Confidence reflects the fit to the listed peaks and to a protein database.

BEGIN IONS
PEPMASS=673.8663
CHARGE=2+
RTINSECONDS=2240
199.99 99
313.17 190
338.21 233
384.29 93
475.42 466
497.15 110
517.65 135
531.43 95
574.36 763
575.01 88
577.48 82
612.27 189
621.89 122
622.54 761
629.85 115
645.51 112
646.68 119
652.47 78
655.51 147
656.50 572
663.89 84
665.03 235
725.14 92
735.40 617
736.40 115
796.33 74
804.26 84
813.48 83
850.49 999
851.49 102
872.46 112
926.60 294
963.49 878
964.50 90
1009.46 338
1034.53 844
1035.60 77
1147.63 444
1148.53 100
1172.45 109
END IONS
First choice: AQLALDIFHYR
Chance of being right: 99%
Lower-ranked matches: none
Modifications: none
Calculated monoisotopic mass: 1345.7143 Da
Mass error: +2.8 ppm
Matched intensity: 78%
Cleavages seen: 9 of 10
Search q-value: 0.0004
From protein: Acetate kinase (ackA, A0ABY6HA57)
Organism: Acetobacterium wieringae
Neutral mass: 1345.718 Da
Fragment ions:
- 199.99: b2
- 313.17: b3
- 338.21: y2
- 384.29: b4
- 475.42: y3
- 497.15: b5
- 517.65: y8²⁺
- 574.36: y9²⁺
- 612.27: b6
- 622.54: y4
- 665.03: precursor-H2O²⁺
- 735.40: y5
- 736.40: y5 M+1
- 850.49: y6
- 851.49: y6 M+1
- 872.46: b8
- 963.49: y7
- 964.50: y7 M+1
- 1009.46: b9
- 1034.53: y8
- 1035.60: y8 M+1
- 1147.63: y9
- 1148.53: y9 M+1
- 1172.45: b10

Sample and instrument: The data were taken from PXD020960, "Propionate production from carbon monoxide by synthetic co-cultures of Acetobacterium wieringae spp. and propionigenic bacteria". The study's record names Acetobacterium wieringae and Anaerotignum neopropionicum DSM 3847. Sample details: strain: Acetobacterium wieringae strain JM + Anaerotignum neopropionicum DSM 3847; material: cell pellet; treatment: carbon monoxide with 20 mM acetate; medium: basal medium with 1 mM formate, 0.1 g/L yeast extract, 20 mM acetate, CO/N2/CO2 (50:30:20) headspace; time: day 4; extract: SDS lysate, in-gel trypsin digest; fraction: gel slice 2. Protein cleavage by trypsin. For these measurements the instrument was LTQ Orbitrap and fragmentation was done by CID. Fragments were measured at unit resolution, so match them within 0.5 m/z.